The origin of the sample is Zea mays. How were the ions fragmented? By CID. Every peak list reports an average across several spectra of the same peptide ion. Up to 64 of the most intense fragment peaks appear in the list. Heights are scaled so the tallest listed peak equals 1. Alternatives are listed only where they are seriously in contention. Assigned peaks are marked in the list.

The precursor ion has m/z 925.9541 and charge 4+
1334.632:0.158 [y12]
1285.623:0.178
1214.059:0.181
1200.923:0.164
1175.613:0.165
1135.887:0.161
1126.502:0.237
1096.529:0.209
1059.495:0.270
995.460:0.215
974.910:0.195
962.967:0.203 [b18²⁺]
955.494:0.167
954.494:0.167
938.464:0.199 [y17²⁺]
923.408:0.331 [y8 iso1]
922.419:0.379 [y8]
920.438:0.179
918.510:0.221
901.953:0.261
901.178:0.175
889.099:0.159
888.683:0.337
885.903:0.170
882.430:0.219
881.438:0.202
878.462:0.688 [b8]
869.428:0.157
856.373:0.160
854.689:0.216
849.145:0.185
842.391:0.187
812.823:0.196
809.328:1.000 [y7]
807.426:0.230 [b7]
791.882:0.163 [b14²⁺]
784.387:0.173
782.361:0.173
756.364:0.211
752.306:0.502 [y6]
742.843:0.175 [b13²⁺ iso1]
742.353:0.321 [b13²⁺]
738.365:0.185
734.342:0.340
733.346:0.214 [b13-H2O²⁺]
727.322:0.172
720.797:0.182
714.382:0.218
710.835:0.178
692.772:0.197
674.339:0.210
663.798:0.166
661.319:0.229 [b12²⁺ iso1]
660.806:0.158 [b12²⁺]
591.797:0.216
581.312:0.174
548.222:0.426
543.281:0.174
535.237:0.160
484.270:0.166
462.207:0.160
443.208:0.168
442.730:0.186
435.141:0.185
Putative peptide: ETHNLVLAPEDTYVGGQ[Deamidated]VSNLQVAELIGC[Carbamidomethyl]MATNR, 45%; else ETHNLVLAPEDTYVGGQVSN[Deamidated]LQVAELIGC[Carbamidomethyl]MATNR, 30%; else ETHNLVLAPEDTYVGGQVSNLQ[Deamidated]VAELIGC[Carbamidomethyl]MATNR, 15%
Positional isomers that this scan does not fully resolve.